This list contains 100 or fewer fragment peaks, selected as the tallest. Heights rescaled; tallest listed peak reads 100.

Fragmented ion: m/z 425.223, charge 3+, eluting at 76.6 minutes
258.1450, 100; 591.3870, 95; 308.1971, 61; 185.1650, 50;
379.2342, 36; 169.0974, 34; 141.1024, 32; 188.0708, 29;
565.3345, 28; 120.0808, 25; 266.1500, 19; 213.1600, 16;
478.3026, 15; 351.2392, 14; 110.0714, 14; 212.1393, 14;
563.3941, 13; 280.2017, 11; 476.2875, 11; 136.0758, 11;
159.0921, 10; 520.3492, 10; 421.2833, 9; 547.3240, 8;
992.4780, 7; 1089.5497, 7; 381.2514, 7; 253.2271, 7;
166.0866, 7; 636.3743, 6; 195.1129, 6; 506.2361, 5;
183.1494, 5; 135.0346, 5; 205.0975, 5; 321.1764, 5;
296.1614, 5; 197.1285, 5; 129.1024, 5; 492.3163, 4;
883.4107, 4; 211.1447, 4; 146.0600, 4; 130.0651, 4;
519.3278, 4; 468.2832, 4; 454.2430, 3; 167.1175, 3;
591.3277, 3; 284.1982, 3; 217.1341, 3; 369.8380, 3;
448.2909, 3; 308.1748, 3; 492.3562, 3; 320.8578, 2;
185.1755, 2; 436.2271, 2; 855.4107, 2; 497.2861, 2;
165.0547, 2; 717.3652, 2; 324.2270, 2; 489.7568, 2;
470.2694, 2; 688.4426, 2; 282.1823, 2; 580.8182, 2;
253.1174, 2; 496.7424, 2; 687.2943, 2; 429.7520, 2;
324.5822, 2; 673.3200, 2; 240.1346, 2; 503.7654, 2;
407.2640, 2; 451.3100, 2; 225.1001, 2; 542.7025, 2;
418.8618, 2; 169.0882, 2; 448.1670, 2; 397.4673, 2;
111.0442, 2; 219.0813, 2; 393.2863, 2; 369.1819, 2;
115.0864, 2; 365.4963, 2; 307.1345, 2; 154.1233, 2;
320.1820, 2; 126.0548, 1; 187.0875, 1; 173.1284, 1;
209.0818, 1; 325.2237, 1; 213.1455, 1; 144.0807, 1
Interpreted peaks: {"y1 +F": 166.0866, "y2 +S": 253.1174, "y9": 992.4780, "y9^2": 496.7424, "b2 +IP": 211.1447, "b3 +A": 282.1823, "b4 +V": 381.2514, "b5 +P": 478.3026, "b6 +S": 565.3345, "y4-NH3": 506.2361, "b6-H2O": 547.3240, "a2": 183.1494, "imm F": 120.0808}
Best candidate: IPAVPSGERNSF
Conf.: 90%
Could also be: -
Backbone bonds with an ion: 7 of 11
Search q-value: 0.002
Likely co-fragmented peptide: LVAPPLPAA, charge 2, m/z 424.77; its peaks: b2 213.1600, y3 258.1450, b3 284.1982, y5 468.2832, b6 591.3870, y7 636.3743, b7 688.4426

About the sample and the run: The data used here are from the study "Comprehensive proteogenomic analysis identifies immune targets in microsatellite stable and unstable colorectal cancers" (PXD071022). Origin (species): Homo sapiens. Sample conditions: material: primary tumor tissue (colon); clinical group: colorectal adenocarcinoma; extract: HLA class I peptides (W6/32 immunoprecipitation). These peptides were analyzed without prior protease digestion. The mass spectrometer used for acquisition was Orbitrap Ascend.